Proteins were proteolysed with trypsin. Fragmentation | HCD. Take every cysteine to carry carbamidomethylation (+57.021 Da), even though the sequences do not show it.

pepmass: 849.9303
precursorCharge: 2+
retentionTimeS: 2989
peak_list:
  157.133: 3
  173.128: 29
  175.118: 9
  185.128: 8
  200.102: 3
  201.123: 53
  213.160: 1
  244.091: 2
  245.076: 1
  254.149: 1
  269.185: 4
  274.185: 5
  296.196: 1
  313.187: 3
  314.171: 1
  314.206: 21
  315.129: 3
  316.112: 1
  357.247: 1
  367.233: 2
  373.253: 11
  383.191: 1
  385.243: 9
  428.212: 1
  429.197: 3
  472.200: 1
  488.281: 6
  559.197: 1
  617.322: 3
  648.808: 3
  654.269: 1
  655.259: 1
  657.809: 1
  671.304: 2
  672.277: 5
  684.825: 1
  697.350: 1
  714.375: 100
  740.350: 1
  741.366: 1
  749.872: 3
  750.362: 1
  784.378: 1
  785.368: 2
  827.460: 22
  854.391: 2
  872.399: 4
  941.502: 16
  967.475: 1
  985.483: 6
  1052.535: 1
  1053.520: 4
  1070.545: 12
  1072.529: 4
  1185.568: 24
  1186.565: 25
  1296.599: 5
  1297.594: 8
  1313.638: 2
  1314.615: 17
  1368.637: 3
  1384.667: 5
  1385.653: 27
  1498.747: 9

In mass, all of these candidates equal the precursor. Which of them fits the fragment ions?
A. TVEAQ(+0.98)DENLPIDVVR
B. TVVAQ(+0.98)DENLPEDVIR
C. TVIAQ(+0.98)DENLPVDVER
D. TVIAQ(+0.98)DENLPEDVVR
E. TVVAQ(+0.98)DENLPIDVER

D, peptide TVIAQ(+0.98)DENLPEDVVR. The counts of b and y ions that match are 7 for A, 4 for B, 17 for C, 20 for D and 4 for E.

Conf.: 0.99
Matched peaks: y1 = 175.118, y2 = 274.185, y3 = 373.253, y4 = 488.281, y5 = 617.322, y6 = 714.375, y7 = 827.460, y8 = 941.502, y9 = 1070.545, y10 = 1185.568, y11 = 1314.615, y11²⁺ = 657.809, y12 = 1385.653, y13 = 1498.747, y13²⁺ = 749.872, b2 = 201.123, b3 = 314.206, b4 = 385.243, b8 = 872.399, b9 = 985.483, y6-NH3 = 697.350, y9-H2O = 1052.535, y9-NH3 = 1053.520, y11-H2O = 1296.599, y11-NH3 = 1297.594, y11-H2O²⁺ = 648.808, y12-NH3 = 1368.637, b3-H2O = 296.196, b4-H2O = 367.233, b7-H2O = 740.350, b8-H2O = 854.391, b9-H2O = 967.475, a2 = 173.128, a4 = 357.247, internal IA-CO = 157.133, internal IA = 185.128, internal VI = 213.160, internal EN = 244.091, internal Q(+0.98)D = 245.076, internal IAQ(+0.98) = 314.171, internal AQ(+0.98)D = 316.112, internal IAQ(+0.98)D = 429.197, internal DENL = 472.200, y10 iso1 = 1186.565